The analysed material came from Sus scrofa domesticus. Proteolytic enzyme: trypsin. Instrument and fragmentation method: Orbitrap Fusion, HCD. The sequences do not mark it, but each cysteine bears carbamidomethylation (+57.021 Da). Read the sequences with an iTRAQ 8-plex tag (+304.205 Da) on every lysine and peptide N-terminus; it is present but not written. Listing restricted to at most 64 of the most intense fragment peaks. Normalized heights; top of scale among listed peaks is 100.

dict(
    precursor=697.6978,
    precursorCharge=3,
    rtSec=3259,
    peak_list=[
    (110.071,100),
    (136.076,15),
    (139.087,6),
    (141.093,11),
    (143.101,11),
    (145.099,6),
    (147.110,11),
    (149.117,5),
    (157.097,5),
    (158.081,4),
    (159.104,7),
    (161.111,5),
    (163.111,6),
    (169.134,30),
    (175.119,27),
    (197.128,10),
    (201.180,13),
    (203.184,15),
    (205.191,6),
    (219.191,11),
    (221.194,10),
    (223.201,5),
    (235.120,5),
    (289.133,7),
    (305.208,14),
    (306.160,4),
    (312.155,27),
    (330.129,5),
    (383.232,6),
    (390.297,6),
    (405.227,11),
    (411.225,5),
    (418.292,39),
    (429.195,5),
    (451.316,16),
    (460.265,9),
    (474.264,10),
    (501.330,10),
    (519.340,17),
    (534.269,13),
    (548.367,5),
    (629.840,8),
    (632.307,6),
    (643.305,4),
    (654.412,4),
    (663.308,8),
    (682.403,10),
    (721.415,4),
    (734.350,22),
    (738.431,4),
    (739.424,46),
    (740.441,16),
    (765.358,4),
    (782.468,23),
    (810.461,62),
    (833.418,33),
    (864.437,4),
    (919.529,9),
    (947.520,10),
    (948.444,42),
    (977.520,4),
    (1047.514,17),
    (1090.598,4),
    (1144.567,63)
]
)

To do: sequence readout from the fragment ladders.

The precursor is at m/z 697.6978, its charge is 3+, and its neutral mass is 2090.072 Da.

y ions: C-terminus first, starting mass water plus a proton (19.018):
y1 175.119: +156.101 = R
y2 306.160: +131.041 = M
y3 405.227: +99.067 = V
y4 534.269: +129.042 = E
y5 663.308: +129.039 = E
y6 734.350: +71.042 = A
y7 833.418: +99.068 = V
y8 948.444: +115.026 = D
y9 1047.514: +99.070 = V
y10 1144.567: +97.053 = P
Step from the last y ion to MH+: 946.51 = a gap, not read here

Stepping through the b ions from the N-terminus, beginning from a proton (1.007):
b1 418.292: +417.285 = L/I with the terminal +304.21
b2 519.340: +101.048 = T
b3 682.403: +163.063 = Y
b4 739.424: +57.021 = G
b5 810.461: +71.037 = A
b6 947.520: +137.059 = H

The matched sequence, LTYGAHPVDVAEEVMR, has a theoretical mass of 2090.077 Da. The steps do not tell L from I, so the letters chosen there are not shown by the ladders.

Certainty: 99%
Peaks accounted for:
y_1 +R 175.12
y_2 +M 306.16
y_3 +V 405.23
y_4 +E 534.27
y_5 +E 663.31
y_6 +A 734.35
y_7 +V 833.42
y_8 +D 948.44
y_9 +V 1047.51
y_10 +P 1144.57
b_1 +L 418.29
b_2 +T 519.34
b_3 +Y 682.40
b_4 +G 739.42
b_5 +A 810.46
b_6 +H 947.52
b_6²⁺ 474.26
b_9²⁺ +PVD 629.84
y_2-NH3 289.13
y_11-H2O²⁺ 632.31
b_2-H2O 501.33
b_4-H2O 721.42
a_1 390.30
a_3 654.41
a_5 782.47
a_6 919.53
int PV-CO 169.13
int PV 197.13
int HP 235.12
int PVD 312.16
int AEE 330.13
int PVDV 411.23
int VAEE 429.20
imm. H 110.07
imm. Y 136.08